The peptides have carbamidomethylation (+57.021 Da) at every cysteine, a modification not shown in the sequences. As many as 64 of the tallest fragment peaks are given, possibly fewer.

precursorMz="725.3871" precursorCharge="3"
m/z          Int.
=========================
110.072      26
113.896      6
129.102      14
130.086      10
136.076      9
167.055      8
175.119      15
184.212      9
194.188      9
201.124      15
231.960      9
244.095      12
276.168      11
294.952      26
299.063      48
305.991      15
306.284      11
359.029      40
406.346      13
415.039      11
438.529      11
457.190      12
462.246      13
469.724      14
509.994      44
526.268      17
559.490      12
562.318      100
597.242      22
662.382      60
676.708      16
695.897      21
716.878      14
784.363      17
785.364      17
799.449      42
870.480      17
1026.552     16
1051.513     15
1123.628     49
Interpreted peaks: 175.119 -> y1; 276.168 -> y2; 662.382 -> y6; 799.449 -> y7; 870.480 -> y8; 1123.628 -> y11; 562.318 -> y11(2+); 695.897 -> y14(2+); 784.363 -> b6; 469.724 -> b8(2+); 1051.513 -> b9; 526.268 -> b9(2+); 201.124 -> IS internal; 462.246 -> PGVAH internal; 110.072 -> imm H; 785.364 -> b6 M+1
Putative peptide: FPQHHHPGIPGVAHSVISTR (prob. 0.90)
Modified residues: none | Chemical formula: C98H148N32O25 | Monoisotopic mass: 2173.1293 Da | Precursor mass error: +4.7 ppm | Bond coverage: 8 of 19 | Source protein: Nuclear factor 1 B-type (NFIB, O00712) | Residues: 339-358 | Organism: Homo sapiens | Observed mass: 2173.139 Da

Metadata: The specimen is from Homo sapiens. Fragmentation used: HCD.